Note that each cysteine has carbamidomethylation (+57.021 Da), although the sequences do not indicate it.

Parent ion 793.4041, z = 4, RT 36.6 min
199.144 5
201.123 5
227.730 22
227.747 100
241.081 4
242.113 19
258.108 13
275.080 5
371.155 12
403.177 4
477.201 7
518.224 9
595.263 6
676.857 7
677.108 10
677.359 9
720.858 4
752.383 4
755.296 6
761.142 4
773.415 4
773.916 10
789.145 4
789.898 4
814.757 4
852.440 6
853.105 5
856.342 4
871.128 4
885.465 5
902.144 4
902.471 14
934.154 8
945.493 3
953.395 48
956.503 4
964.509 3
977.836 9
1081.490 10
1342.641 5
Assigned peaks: 242.113 = b2; 371.155 = b3; 403.177 = int NCK; 477.201 = y7++; 518.224 = b4; 595.263 = y4; 720.858 = y11++; 755.296 = y5; 789.145 = parent-NH3++++; 856.342 = y6; 934.154 = y23+++; 953.395 = y7; 1081.490 = y8
Assignment: (ac)-AQEFVNCKIQSGKVVVFIKPTCPYCR (0.90)
Modified residues: acetylation on the N-terminus
Calculated monoisotopic mass: 3169.5875 Da
Explained intensity: 34%
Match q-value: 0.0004
Observed mass: 3169.587 Da

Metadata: The protease here was trypsin. Precursors were fragmented using HCD.